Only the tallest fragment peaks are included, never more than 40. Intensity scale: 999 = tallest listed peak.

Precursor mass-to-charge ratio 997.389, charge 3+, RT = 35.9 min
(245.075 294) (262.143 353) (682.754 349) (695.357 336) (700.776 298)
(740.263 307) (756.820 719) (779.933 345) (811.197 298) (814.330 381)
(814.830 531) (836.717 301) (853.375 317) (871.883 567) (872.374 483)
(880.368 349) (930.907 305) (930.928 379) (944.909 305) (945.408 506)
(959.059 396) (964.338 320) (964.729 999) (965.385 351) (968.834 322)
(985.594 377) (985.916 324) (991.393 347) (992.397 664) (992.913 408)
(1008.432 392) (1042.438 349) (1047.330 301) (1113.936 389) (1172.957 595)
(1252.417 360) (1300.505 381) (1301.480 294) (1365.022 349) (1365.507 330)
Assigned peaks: nothing assigned
Candidate sequences: unassigned
Precursor neutral mass: 2989.145 Da

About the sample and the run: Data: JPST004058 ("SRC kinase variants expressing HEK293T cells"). Source species: Homo sapiens. Sample details: strain: HEK293T; material: cell lysate; extract: TiO2 phosphopeptide enrichment. The protease used was trypsin.